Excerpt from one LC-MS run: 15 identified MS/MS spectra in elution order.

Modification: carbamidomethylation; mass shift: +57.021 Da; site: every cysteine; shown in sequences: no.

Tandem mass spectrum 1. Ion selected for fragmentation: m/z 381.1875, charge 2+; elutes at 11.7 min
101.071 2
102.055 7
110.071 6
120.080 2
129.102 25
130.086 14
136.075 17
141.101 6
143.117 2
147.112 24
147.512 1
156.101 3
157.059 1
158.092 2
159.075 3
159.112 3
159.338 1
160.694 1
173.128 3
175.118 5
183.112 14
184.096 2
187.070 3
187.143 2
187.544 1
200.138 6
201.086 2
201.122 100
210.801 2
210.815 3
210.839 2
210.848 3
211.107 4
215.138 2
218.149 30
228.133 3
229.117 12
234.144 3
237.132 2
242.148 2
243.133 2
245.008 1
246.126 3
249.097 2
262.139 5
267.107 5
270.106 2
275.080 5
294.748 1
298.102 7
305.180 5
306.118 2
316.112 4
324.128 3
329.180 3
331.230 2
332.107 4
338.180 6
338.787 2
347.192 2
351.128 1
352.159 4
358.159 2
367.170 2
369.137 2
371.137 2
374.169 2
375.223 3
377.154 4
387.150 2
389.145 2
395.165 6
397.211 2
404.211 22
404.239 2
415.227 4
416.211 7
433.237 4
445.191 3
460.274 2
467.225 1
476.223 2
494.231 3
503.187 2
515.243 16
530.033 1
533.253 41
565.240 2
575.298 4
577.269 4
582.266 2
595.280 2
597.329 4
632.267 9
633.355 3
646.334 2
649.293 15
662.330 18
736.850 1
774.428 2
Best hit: DLEGEAK
Probability: 98%
Marked peaks: {"102.055": "immonium E", "129.102": "y1-H2O", "130.086": "y1-NH3", "147.112": "y1", "159.075": "internal EG-CO", "187.070": "internal EG", "200.138": "y2-H2O", "201.086": "internal EA", "201.122": "a2", "211.107": "b2-H2O", "215.138": "internal LE-CO", "218.149": "y2", "229.117": "b2", "243.133": "internal LE", "298.102": "internal EGE-H2O", "316.112": "internal EGE", "329.180": "y3-H2O", "347.192": "y3", "358.159": "b3", "387.150": "internal EGEA", "404.211": "y4", "515.243": "y5-H2O", "533.253": "y5", "646.334": "y6"}
Further peaks fit a co-eluting peptide: EHGAVTLQASK/3 at m/z 380.87, with y2 234.144, b2 267.107, y3 305.180, b3 324.128, b4 395.165, y4 433.237, b5 494.231, b6 595.280

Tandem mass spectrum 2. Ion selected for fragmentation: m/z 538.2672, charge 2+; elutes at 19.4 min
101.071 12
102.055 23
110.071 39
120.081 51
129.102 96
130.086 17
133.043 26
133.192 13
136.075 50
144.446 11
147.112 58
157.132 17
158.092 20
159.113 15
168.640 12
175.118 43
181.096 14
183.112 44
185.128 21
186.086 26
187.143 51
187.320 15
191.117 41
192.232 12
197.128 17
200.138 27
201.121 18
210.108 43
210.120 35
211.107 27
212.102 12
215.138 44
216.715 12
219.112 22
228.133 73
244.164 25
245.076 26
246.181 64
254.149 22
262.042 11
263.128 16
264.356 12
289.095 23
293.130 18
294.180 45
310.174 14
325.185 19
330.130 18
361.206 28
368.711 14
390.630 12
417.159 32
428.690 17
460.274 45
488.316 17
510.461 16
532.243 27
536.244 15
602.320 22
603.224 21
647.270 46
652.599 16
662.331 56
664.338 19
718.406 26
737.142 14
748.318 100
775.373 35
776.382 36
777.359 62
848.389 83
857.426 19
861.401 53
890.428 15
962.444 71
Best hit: LNADSDVDVK
Probability: 99%
Marked peaks: {"129.102": "y1-H2O", "130.086": "y1-NH3", "147.112": "y1", "200.138": "a2", "210.120": "b2-H2O", "211.107": "b2-NH3", "228.133": "b2", "246.181": "y2", "330.130": "internal DVD", "361.206": "y3", "417.159": "internal DSDV", "460.274": "y4", "662.331": "y6", "777.359": "y7", "848.389": "y8", "962.444": "y9"}

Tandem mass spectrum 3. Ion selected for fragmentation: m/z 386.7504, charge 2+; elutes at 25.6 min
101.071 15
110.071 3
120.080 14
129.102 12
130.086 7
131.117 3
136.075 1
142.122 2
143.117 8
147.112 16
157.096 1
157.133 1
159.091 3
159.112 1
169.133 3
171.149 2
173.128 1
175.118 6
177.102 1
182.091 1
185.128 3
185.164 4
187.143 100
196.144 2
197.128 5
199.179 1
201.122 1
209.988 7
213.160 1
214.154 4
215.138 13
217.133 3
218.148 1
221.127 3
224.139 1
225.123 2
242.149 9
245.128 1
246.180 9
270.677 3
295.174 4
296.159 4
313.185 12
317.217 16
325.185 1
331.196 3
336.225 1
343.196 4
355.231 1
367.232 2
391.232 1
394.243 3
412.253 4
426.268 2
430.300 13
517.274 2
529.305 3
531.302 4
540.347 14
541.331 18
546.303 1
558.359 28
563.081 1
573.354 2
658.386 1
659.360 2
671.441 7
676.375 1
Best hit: TLQIAVK
Probability: 99%
Marked peaks: {"101.071": "immonium Q", "129.102": "y1-H2O", "130.086": "y1-NH3", "147.112": "y1", "157.133": "internal IA-CO", "185.128": "internal IA", "187.143": "a2", "197.128": "b2-H2O", "214.154": "internal LQ-CO", "215.138": "b2", "242.149": "internal LQ", "246.180": "y2", "313.185": "internal QIA", "317.217": "y3", "325.185": "b3-H2O", "336.225": "y6++", "343.196": "b3", "355.231": "internal LQI", "412.253": "internal QIAV", "426.268": "internal LQIA", "430.300": "y4", "541.331": "y5-NH3", "558.359": "y5", "671.441": "y6"}

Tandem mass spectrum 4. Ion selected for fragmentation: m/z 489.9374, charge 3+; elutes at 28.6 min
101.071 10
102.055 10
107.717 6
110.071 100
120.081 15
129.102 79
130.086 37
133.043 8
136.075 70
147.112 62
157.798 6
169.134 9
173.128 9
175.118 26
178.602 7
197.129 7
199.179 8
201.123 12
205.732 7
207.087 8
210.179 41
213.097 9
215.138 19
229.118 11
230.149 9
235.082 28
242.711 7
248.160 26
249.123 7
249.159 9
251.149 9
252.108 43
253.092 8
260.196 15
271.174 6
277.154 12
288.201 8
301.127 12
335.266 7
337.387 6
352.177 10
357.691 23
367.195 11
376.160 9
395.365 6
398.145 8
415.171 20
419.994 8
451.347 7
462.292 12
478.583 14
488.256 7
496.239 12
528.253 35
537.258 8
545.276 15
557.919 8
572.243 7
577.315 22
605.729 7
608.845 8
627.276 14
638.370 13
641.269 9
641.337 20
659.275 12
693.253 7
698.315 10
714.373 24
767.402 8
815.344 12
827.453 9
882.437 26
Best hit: NHYLILHDTITK
Probability: 99%
Marked peaks: {"110.071": "immonium H", "129.102": "y1-H2O", "130.086": "y1-NH3", "136.075": "immonium Y", "147.112": "y1", "197.129": "internal TI-H2O", "215.138": "internal TI", "230.149": "y2-H2O", "235.082": "b2-NH3", "248.160": "y2", "249.159": "internal YL-CO", "251.149": "internal LH", "252.108": "b2", "253.092": "internal HD", "277.154": "internal YL", "301.127": "internal HY", "357.691": "y6++", "398.145": "b3-NH3", "415.171": "b3", "462.292": "y4", "528.253": "b4", "545.276": "b9-H2O++", "577.315": "y5", "608.845": "y10++", "641.337": "b5", "714.373": "y6", "827.453": "y7"}
Further peaks fit a co-eluting peptide: AYHAESIAMEGYK/3 at m/z 490.56, with y3 367.195, y4 496.239, b5 572.243, y5 627.276, b6 659.275, y6 698.315

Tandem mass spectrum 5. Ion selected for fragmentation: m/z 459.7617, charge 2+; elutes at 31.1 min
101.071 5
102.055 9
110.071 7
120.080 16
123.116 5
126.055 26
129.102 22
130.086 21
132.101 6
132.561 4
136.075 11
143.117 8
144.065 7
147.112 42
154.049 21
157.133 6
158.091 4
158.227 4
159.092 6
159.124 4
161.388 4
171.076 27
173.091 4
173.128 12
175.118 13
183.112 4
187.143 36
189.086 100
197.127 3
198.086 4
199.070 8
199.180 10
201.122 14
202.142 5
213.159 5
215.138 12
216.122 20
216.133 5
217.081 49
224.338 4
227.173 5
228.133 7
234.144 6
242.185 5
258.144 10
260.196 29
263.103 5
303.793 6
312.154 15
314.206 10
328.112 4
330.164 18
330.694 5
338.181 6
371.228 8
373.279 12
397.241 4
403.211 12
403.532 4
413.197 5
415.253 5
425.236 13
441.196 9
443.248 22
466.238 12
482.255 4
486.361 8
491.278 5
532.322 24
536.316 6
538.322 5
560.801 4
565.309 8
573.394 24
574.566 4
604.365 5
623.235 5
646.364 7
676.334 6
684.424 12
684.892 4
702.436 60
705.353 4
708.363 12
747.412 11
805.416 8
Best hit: SEESLLIK
Probability: 99%
Marked peaks: {"102.055": "immonium E", "129.102": "y1-H2O", "130.086": "y1-NH3", "147.112": "y1", "189.086": "a2", "199.070": "b2-H2O", "217.081": "b2", "242.185": "y2-H2O", "260.196": "y2", "312.154": "internal ESL-H2O", "314.206": "internal SLL", "328.112": "b3-H2O", "330.164": "internal ESL", "373.279": "y3", "443.248": "internal ESLL", "486.361": "y4", "573.394": "y5", "684.424": "y6-H2O", "702.436": "y6"}

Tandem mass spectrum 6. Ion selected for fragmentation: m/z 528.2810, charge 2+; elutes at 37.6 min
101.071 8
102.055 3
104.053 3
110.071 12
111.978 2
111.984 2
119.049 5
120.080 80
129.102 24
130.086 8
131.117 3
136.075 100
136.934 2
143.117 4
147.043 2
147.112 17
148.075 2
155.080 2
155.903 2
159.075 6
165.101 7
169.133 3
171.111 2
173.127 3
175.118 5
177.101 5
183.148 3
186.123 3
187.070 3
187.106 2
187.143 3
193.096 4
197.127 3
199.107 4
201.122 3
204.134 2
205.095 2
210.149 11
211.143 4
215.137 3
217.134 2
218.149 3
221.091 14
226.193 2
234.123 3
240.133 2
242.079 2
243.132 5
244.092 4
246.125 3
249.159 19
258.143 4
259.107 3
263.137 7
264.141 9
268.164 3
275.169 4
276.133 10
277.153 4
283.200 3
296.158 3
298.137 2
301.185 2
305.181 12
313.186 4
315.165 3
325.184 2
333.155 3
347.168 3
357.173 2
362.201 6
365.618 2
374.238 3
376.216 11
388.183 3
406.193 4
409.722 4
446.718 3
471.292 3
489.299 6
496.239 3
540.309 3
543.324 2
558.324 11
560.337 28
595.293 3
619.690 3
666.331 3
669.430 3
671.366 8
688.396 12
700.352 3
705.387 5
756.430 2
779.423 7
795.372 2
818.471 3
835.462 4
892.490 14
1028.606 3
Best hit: YGFQALASAK
Probability: 99%
Marked peaks: {"101.071": "immonium Q", "120.080": "immonium F", "129.102": "y1-H2O", "130.086": "y1-NH3", "136.075": "immonium Y", "147.112": "y1", "159.075": "internal AS", "177.101": "internal GF-CO", "193.096": "a2", "201.122": "y2-NH3", "205.095": "internal GF", "218.149": "y2", "221.091": "b2", "276.133": "internal FQ", "305.181": "y3", "313.186": "internal QAL", "333.155": "internal GFQ", "347.168": "internal FQA", "376.216": "y4", "409.722": "y8-NH3++", "471.292": "y5-H2O", "489.299": "y5", "560.337": "y6", "671.366": "y7-NH3", "688.396": "y7", "835.462": "y8", "892.490": "y9"}

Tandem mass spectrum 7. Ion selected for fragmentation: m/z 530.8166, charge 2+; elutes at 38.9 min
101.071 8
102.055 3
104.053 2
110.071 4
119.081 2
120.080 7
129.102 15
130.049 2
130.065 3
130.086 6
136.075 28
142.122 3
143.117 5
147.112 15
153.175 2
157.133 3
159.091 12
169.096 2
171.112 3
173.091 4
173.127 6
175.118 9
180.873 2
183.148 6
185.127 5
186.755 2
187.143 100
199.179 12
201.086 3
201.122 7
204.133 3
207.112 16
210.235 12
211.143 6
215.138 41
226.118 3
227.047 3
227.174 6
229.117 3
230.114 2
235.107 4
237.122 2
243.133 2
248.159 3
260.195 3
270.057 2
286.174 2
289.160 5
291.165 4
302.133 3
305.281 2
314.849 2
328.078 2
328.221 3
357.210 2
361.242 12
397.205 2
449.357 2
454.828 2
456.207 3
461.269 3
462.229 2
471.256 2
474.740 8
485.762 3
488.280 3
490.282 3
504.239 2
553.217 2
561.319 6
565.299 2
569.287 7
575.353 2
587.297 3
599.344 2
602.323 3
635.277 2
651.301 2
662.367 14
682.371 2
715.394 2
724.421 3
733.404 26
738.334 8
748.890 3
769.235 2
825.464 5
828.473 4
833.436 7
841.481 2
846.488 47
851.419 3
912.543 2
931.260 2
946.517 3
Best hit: TILATAETLK
Probability: 99%
Marked peaks: {"102.055": "immonium E", "129.102": "y1-H2O", "130.086": "y1-NH3", "147.112": "y1", "157.133": "internal LA-CO", "173.091": "internal AT", "185.127": "internal LA", "187.143": "a2", "199.179": "internal IL-CO", "201.086": "internal AE", "215.138": "b2", "227.174": "internal IL", "260.195": "y2", "286.174": "internal LAT", "302.133": "internal TAE", "328.221": "b3", "357.210": "internal LATA", "361.242": "y3", "490.282": "y4", "561.319": "y5", "662.367": "y6", "682.371": "b7-H2O", "715.394": "y7-H2O", "733.404": "y7", "828.473": "y8-H2O", "846.488": "y8"}

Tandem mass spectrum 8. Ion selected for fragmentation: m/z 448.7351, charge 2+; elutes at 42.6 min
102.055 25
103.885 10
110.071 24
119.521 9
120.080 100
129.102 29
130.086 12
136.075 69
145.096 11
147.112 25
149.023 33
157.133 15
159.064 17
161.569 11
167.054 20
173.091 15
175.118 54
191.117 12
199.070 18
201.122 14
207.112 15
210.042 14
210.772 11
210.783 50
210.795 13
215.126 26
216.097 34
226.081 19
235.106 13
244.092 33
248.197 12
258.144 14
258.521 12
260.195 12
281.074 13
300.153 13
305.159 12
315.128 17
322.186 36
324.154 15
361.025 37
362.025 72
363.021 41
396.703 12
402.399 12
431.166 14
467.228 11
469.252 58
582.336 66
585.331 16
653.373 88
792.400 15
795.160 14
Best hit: NEALFFR
Probability: 99%
Marked peaks: {"102.055": "immonium E", "120.080": "immonium F", "175.118": "y1", "216.097": "a2", "226.081": "b2-H2O", "244.092": "b2", "305.159": "y2-NH3", "315.128": "b3", "322.186": "y2", "469.252": "y3", "582.336": "y4", "653.373": "y5"}

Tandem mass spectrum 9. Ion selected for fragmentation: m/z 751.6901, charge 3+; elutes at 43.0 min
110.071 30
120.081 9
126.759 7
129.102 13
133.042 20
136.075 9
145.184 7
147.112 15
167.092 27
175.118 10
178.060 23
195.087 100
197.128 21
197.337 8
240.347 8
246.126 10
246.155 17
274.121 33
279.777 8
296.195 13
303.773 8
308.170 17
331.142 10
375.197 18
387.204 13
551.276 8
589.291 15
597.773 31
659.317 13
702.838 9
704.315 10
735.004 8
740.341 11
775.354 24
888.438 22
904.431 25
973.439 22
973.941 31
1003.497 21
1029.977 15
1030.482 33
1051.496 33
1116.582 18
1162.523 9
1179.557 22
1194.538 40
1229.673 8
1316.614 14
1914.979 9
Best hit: GHLDDSLQAHQYLADVDEAR
Probability: 99%
Marked peaks: {"110.071": "immonium H", "136.075": "immonium Y", "167.092": "a2", "175.118": "y1", "195.087": "b2", "246.155": "y2", "308.170": "b3", "375.197": "y3", "589.291": "y5", "704.315": "y6", "775.354": "y7", "888.438": "y8", "973.439": "y17++", "973.941": "y17++ isotope", "1029.977": "y18++", "1030.482": "y18++ isotope", "1051.496": "y9", "1162.523": "y10-NH3", "1179.557": "y10", "1316.614": "y11"}

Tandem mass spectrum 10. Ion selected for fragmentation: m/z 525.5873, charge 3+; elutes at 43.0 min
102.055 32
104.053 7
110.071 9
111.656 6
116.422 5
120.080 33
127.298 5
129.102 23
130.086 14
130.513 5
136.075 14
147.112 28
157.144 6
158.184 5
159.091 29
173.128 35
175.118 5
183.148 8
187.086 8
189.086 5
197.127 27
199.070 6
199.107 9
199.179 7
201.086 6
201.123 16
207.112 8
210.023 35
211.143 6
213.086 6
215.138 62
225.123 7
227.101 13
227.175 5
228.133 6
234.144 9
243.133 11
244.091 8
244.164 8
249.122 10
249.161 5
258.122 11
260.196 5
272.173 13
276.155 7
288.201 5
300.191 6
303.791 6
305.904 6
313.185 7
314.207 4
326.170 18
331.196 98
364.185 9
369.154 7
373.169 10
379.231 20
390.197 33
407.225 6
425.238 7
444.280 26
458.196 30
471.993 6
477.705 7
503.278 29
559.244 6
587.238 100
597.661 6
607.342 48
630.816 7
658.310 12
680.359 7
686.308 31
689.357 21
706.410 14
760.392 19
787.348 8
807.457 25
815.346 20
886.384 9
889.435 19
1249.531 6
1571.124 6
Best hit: RDADEVEAWINEK
Probability: 99%
Marked peaks: {"102.055": "immonium E", "129.102": "y1-H2O", "130.086": "y1-NH3", "147.112": "y1", "159.091": "immonium W", "187.086": "y3-NH3++", "276.155": "y2", "373.169": "y3-NH3", "390.197": "y3", "458.196": "b4", "503.278": "y4", "559.244": "a5", "587.238": "b5", "658.310": "a6", "686.308": "b6", "689.357": "y5", "760.392": "y6", "787.348": "a7", "815.346": "b7", "886.384": "b8", "889.435": "y7"}
Further peaks fit a co-eluting peptide: ELTVYLPSK/2 at m/z 525.30, with y2 234.144, b2 243.133, y3 331.196, y4 444.280, y5 607.342, y6 706.410, y7 807.457

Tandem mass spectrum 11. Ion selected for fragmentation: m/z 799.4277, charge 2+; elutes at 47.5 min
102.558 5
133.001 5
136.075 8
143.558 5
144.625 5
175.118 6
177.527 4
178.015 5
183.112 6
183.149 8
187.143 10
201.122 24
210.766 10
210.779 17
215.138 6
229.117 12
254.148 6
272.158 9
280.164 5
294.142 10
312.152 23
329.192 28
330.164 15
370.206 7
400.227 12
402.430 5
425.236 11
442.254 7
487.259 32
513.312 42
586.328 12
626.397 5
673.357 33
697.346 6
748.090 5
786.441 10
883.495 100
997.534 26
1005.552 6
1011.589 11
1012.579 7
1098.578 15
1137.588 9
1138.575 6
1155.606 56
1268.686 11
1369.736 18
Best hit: EVTLGTNPISVSAPGR
Probability: 99%
Marked peaks: {"175.118": "y1", "187.143": "internal TL-CO", "201.122": "a2", "215.138": "internal TL", "229.117": "b2", "254.148": "internal TLG-H2O", "272.158": "internal TLG", "312.152": "b3-H2O", "329.192": "y3", "330.164": "b3", "400.227": "y4", "425.236": "b4-H2O", "442.254": "y9++", "487.259": "y5", "586.328": "y6", "673.357": "y7", "697.346": "b7-H2O", "786.441": "y8", "883.495": "y9", "997.534": "y10", "1098.578": "y11", "1137.588": "y12-H2O", "1138.575": "y12-NH3", "1155.606": "y12", "1268.686": "y13", "1369.736": "y14"}

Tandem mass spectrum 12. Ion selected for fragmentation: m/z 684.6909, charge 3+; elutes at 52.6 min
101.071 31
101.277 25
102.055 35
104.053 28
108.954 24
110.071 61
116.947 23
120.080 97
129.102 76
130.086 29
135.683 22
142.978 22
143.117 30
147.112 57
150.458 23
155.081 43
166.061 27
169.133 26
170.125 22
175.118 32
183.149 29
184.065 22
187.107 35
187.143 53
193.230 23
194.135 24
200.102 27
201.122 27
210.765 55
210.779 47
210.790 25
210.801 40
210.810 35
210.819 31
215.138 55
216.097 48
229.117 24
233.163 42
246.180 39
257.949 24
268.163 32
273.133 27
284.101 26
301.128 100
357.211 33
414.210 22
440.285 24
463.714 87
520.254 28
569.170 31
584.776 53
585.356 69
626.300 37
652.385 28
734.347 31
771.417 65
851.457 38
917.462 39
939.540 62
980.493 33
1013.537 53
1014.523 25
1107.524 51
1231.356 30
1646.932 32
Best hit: YHLNFHNIEIGEPIEVK
Probability: 99%
Marked peaks: {"102.055": "immonium E", "110.071": "immonium H", "120.080": "immonium F", "129.102": "y1-H2O", "130.086": "y1-NH3", "147.112": "y1", "246.180": "y2", "273.133": "a2", "301.128": "b2", "357.211": "y3-H2O", "414.210": "b3", "463.714": "b7++", "520.254": "b8++", "584.776": "b9++", "585.356": "y5", "734.347": "b12++", "771.417": "y7", "1013.537": "y9"}

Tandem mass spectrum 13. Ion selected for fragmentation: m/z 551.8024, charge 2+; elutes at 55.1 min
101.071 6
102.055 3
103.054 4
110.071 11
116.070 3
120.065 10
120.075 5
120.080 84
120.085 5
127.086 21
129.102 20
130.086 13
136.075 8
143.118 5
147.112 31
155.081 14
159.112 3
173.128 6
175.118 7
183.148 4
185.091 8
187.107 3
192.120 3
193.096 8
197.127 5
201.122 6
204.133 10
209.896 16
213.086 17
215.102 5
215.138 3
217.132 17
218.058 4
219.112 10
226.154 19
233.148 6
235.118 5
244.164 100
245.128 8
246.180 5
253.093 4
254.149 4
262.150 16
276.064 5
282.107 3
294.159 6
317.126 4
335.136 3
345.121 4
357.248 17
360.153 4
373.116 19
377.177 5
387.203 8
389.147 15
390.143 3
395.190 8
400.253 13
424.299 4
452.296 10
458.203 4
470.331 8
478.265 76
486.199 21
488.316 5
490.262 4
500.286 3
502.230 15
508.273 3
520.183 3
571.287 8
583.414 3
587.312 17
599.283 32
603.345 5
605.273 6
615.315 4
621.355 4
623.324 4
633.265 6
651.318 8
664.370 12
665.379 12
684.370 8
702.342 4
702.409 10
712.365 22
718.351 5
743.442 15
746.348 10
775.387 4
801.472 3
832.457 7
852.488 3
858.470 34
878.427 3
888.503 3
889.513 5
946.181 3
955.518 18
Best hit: FPDCILLPK
Probability: 99%
Marked peaks: {"120.080": "immonium F", "129.102": "y1-H2O", "130.086": "y1-NH3", "147.112": "y1", "185.091": "internal PD-CO", "213.086": "internal PD", "217.132": "a2", "226.154": "y2-H2O", "244.164": "y2", "245.128": "b2", "276.064": "internal DC", "357.248": "y3", "360.153": "b3", "373.116": "internal PDC", "387.203": "internal CIL", "389.147": "internal DCI", "470.331": "y4", "478.265": "y8++", "486.199": "internal PDCI", "500.286": "internal CILL", "502.230": "internal DCIL", "520.183": "b4", "583.414": "y5", "599.283": "internal PDCIL", "605.273": "a5", "633.265": "b5", "712.365": "internal PDCILL", "718.351": "a6", "743.442": "y6", "746.348": "b6", "858.470": "y7", "955.518": "y8"}

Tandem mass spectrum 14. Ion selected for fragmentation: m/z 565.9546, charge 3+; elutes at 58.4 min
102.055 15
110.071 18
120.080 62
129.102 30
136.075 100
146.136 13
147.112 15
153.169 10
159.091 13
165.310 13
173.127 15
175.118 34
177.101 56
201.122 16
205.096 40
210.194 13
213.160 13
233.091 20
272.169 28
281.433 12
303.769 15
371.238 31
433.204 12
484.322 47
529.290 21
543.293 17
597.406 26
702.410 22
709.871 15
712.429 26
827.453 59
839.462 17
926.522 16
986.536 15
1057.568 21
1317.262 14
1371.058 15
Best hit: YNDFVAFHDVLISR
Probability: 90%
Marked peaks: {"110.071": "immonium H", "120.080": "immonium F", "136.075": "immonium Y", "175.118": "y1", "433.204": "internal DFVA", "529.290": "y9++", "702.410": "y6", "709.871": "y12++", "839.462": "y7", "986.536": "y8", "1057.568": "y9"}
Further peaks fit a co-eluting peptide: GFVDDIIVPR/2 at m/z 565.81, with b2 205.096, y2 272.169, y3 371.238, y4 484.322, y5 597.406, y6 712.429, y7 827.453, y8 926.522

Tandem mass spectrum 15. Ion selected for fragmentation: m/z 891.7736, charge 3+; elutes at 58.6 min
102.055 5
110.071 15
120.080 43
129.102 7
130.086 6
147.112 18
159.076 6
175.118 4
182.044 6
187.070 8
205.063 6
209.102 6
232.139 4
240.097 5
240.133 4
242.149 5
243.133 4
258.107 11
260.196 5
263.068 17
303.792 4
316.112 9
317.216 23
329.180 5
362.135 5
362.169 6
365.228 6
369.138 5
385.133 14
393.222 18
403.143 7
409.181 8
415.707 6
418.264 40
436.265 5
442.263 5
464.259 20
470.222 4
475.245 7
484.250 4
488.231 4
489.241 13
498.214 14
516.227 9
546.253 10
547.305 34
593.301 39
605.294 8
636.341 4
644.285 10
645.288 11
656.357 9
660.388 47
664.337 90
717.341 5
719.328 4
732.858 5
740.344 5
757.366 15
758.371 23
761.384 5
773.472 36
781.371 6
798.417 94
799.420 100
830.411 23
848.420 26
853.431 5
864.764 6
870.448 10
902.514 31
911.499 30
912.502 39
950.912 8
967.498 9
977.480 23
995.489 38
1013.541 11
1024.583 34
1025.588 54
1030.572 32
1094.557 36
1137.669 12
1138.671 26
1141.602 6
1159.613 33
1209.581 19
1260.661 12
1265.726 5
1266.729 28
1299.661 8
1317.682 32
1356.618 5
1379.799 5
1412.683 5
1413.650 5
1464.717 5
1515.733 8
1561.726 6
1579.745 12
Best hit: AAIHAEAPSFVDM(+15.99)GTEQEILETGIK
Probability: 99%
Marked peaks: {"102.055": "immonium E", "110.071": "immonium H", "120.080": "immonium F", "129.102": "y1-H2O", "130.086": "y1-NH3", "147.112": "y1", "159.076": "internal GT", "205.063": "internal M(+15.99)G", "209.102": "internal HA", "240.097": "internal EQ-H2O", "243.133": "internal EI", "258.107": "internal EQ", "260.196": "y2", "263.068": "internal DM(+15.99)", "317.216": "y3", "362.135": "internal VDM(+15.99)", "362.169": "internal FVD", "365.228": "a4", "393.222": "b4", "409.181": "internal HAEA", "415.707": "b9-H2O++", "418.264": "y4", "436.265": "a5", "464.259": "b5", "489.241": "b10-H2O++", "546.253": "internal PSFVD", "547.305": "y5", "593.301": "b6", "605.294": "b12++", "636.341": "a7", "660.388": "y6", "664.337": "b7", "732.858": "y13++", "761.384": "b8", "773.472": "y7", "781.371": "y14-H2O++", "830.411": "b9-H2O", "848.420": "b9", "902.514": "y8", "950.912": "b18++", "967.498": "a10", "977.480": "b10-H2O", "995.489": "b10", "1013.541": "y9-NH3", "1030.572": "y9", "1094.557": "b11", "1141.602": "y10-H2O", "1159.613": "y10", "1209.581": "b12", "1260.661": "y11", "1299.661": "y12-H2O", "1317.682": "y12", "1356.618": "b13", "1413.650": "b14", "1464.717": "y13", "1561.726": "y14-H2O", "1579.745": "y14"}
Further peaks fit a co-eluting peptide: DAESLQIIIPQNQVGR/2 at m/z 890.98, with y1 175.118, b2 187.070, y2 232.139, b3 316.112, b4 403.143, b5 516.227, b6 644.285, b7 757.366, y7 798.417, b8 870.448, y8 911.499, y9 1024.583, y10 1137.669, y11 1265.726

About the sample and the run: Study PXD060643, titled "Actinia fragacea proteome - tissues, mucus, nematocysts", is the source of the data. The sample analysed here came from Actinia fragacea. Sample details: extract: SDT buffer protein extract, trypsin digest. Digest: trypsin. Spectrometer: Q Exactive HF.